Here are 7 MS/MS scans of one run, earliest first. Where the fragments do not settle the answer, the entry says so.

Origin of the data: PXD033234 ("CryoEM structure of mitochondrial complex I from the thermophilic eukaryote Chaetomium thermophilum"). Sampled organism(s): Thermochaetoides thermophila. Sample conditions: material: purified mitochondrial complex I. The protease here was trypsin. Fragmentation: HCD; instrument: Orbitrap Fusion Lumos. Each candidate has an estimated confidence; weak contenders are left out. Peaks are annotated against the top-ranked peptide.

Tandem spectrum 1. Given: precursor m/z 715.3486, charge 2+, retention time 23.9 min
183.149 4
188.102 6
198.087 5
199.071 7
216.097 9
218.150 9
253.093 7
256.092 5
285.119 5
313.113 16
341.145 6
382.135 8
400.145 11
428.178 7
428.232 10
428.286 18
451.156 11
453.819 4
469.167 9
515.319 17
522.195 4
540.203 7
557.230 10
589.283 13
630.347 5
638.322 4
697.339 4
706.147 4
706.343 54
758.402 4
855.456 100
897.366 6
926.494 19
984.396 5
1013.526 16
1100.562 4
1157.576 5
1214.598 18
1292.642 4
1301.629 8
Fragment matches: [(218.150, "y2 +AK"), (428.286, "y4 +PI"), (515.319, "y5 +S"), (630.347, "y6 +D"), (758.402, "y7 +Q"), (855.456, "y8 +P"), (428.232, "y8^2"), (926.494, "y9 +A"), (1013.526, "y10 +S"), (1100.562, "y11 +S"), (1157.576, "y12 +G"), (1214.598, "y13 +G"), (1301.629, "y14 +S"), (216.097, "b2 +QS"), (198.087, "b2-18"), (199.071, "b2-17"), (256.092, "b3-17"), (313.113, "b4-17"), (400.145, "b5-17"), (557.230, "b7-18"), (897.366, "b10-18"), (984.396, "b11-18"), (188.102, "a2"), (706.343, "precursor-18^2"), (341.145, "internal PQD"), (428.178, "internal PQDS")]
Likeliest peptide: QSGGSSAPQDSPIAK
Confidence in the match: firm
Lower-ranked matches: nothing close
Modified residues: none
Chemical formula: C58H96N18O24
Bond coverage: 12 of 14
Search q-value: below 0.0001
Organism: Chaetomium thermophilum

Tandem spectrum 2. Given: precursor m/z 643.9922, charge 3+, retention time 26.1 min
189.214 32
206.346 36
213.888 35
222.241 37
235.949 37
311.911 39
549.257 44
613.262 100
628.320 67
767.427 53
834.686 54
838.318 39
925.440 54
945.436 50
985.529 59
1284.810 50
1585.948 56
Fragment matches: [(628.320, "y5"), (945.436, "y8 +STE"), (985.529, "b9")]
Likeliest peptide: LRSELLSADSTEHNTTR
Confidence in the match: tentative
Lower-ranked matches: nothing close

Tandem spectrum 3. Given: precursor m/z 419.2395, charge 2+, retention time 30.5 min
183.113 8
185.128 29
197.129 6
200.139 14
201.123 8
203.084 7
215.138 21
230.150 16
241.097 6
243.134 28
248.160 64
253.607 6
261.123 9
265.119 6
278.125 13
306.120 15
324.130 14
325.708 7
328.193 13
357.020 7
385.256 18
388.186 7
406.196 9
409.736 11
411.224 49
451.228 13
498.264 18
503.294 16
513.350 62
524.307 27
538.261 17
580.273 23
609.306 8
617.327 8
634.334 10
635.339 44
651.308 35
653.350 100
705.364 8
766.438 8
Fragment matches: [(248.160, "y2 +TK"), (411.224, "y3 +Y"), (524.307, "y4 +L"), (653.350, "y5 +E"), (766.438, "y6 +I"), (185.128, "b2 +AI"), (230.150, "y2-18"), (635.339, "y5-18"), (215.138, "internal IE-28"), (243.134, "internal IE"), (265.119, "internal YT"), (388.186, "internal ELY-18"), (406.196, "internal ELY")]
Likeliest peptide: AIELYTK
Confidence in the match: firm
Lower-ranked matches: nothing close
Modified residues: none
Chemical formula: C39H64N8O12
Bond coverage: 5 of 6
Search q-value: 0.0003
Organism: Chaetomium thermophilum

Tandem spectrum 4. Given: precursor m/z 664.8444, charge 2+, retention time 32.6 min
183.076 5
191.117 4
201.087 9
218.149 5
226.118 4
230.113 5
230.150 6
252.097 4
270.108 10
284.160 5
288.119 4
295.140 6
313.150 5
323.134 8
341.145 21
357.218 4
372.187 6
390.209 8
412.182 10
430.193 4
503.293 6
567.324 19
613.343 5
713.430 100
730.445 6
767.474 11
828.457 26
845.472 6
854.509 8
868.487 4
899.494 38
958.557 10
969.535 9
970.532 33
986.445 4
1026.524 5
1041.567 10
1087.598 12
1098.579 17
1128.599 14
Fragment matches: [(390.209, "y3 +TNR"), (503.293, "y4 +L"), (713.430, "y6 +PL"), (357.218, "y6^2"), (828.457, "y7 +D"), (899.494, "y8 +A"), (970.532, "y9 +A"), (1041.567, "y10 +A"), (1128.599, "y11 +S"), (201.087, "b2 +EA"), (288.119, "b3 +S"), (430.193, "b5 +AA"), (183.076, "b2-18"), (270.108, "b3-18"), (341.145, "b4-18"), (412.182, "b5-18"), (230.113, "internal ASA")]
Likeliest peptide: EASAAADPLLTNR
Confidence in the match: firm
Lower-ranked matches: nothing close
Modified residues: none
Chemical formula: C55H93N17O21
Bond coverage: 8 of 12
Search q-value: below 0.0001
Organism: Chaetomium thermophilum

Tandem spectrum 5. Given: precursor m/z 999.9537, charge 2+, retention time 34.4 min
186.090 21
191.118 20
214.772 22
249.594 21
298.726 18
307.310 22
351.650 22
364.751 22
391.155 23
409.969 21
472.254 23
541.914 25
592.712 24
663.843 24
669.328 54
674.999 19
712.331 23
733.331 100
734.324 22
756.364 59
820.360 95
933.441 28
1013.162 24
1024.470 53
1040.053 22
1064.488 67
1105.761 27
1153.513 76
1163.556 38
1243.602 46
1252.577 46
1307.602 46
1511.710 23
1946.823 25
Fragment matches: [(733.331, "y6"), (820.360, "y7 +S"), (933.441, "y8 +L"), (1064.488, "y9 +M"), (1163.556, "y10 +V"), (1307.602, "y12 +GS"), (669.328, "y6-64"), (756.364, "y7-64"), (1243.602, "y12-64"), (191.118, "a2")]
Likeliest peptide: AFGGGSNTGSVMLSPANM[+15.9949]ER
Confidence in the match: good
Lower-ranked matches: nothing close
Modified residues: oxidation on M18
Chemical formula: C81H131N25O30S2
Bond coverage: 6 of 19
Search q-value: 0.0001
Organism: Chaetomium thermophilum

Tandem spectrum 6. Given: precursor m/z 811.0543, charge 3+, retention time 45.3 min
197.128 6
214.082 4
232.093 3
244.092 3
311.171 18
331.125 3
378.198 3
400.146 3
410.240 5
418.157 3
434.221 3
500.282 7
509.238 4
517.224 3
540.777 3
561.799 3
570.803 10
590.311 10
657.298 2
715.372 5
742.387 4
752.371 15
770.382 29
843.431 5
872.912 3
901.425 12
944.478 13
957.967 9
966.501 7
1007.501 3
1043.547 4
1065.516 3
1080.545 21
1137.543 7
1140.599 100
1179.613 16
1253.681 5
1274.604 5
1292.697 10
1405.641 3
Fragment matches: [(378.198, "y4"), (509.238, "y5 +M"), (1137.543, "y11"), (1274.604, "y12 +H"), (1405.641, "y13 +M"), (872.912, "y16^2 +PIE"), (901.425, "y17^2 +G"), (957.967, "y18^2 +L"), (1007.501, "y19^2 +V"), (232.093, "b3 +SSG"), (418.157, "b5 +AD"), (517.224, "b6 +V"), (214.082, "b3-18"), (400.146, "b5-18")]
Likeliest peptide: SSGADVLGPIEMHSVEDVVMSGSK
Confidence in the match: good
Lower-ranked matches: nothing close
Modified residues: none
Chemical formula: C101H167N27O38S2
Bond coverage: 10 of 23
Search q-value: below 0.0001
Organism: Chaetomium thermophilum
Probably co-isolated: HLGFDSIPVNVIPVTQSQPVER (3+), giving y4 500.282, b6 657.298, y6 715.372, b7 770.382, y7 843.431, y8 944.478, b9 966.501, y9 1043.547, b10 1080.545, y10 1140.599, b11 1179.613, y11 1253.681, b12 1292.697

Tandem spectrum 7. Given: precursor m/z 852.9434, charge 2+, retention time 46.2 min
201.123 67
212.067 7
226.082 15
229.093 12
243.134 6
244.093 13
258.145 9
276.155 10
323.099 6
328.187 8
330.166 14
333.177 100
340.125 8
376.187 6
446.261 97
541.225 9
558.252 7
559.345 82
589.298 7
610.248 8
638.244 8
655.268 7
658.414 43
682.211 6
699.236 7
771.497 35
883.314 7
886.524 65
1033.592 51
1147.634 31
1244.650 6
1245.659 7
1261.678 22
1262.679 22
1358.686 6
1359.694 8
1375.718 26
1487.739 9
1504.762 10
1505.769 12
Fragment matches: [(276.155, "y2 +EK"), (333.177, "y3 +G"), (446.261, "y4 +L"), (559.345, "y5 +I"), (658.414, "y6 +V"), (771.497, "y7 +L"), (886.524, "y8 +D"), (1033.592, "y9 +F"), (1147.634, "y10 +N"), (1261.678, "y11 +N"), (1375.718, "y12 +N"), (1504.762, "y13 +E"), (201.123, "b2 +SL"), (330.166, "b3 +E"), (558.252, "b5 +NN"), (258.145, "y2-18"), (1244.650, "y11-17"), (1358.686, "y12-17"), (1487.739, "y13-17"), (541.225, "b5-17"), (655.268, "b6-17"), (226.082, "internal EN-18"), (229.093, "internal NN"), (243.134, "internal LE"), (244.093, "internal EN"), (328.187, "internal DLV"), (376.187, "internal FDL"), (1245.659, "y11-17 M+1"), (1262.679, "y11 M+1"), (1359.694, "y12-17 M+1"), (1505.769, "y13 M+1")]
Likeliest peptide: SLENNNFDLVILGEK
Confidence in the match: firm
Lower-ranked matches: nothing close
Modified residues: none
Chemical formula: C75H121N19O26
Bond coverage: 12 of 14
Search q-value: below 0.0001
Organism: Chaetomium thermophilum